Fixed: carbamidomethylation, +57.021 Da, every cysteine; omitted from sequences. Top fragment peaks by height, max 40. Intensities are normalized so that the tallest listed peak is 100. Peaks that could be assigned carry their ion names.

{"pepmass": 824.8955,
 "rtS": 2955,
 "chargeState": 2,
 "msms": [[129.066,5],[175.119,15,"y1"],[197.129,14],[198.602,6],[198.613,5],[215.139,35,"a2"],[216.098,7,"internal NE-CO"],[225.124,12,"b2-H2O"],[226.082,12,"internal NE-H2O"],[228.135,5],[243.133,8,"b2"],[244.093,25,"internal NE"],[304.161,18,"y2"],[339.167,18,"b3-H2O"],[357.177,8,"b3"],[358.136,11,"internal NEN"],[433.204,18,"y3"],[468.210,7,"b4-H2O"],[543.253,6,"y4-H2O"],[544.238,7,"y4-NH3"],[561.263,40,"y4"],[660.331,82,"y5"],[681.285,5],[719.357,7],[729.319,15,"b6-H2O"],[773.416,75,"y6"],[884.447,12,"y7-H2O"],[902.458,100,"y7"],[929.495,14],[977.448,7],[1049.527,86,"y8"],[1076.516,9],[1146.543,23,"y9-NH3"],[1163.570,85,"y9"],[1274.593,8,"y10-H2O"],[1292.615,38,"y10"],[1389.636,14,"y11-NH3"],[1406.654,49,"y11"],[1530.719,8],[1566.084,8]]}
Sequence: EINENFEIVQEER (secure, 99%)
Molecular formula: C70H109N19O27 | Theoretical neutral mass: 1647.7740 Da | Mass error: +1.5 ppm | Explained intensity: 90% | Bonds covered: 11 of 12 | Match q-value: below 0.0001 | Neutral mass: 1647.776 Da | Stretches of unproven order: E1-I2
Probable co-eluting peptide: NLGAYHGTYVPDQEPISEIENK, 3+, precursor 825.40. Ions: 228.135 is b2, 719.357 is y6, 929.495 is y8, 977.448 is b9, 1076.516 is b10

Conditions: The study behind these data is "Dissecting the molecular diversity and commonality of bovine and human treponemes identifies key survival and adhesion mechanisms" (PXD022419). Experimental condition: organism: Treponema phagedenis; material: cell pellet. Digestion: trypsin. The instrument in this experiment was Q Exactive.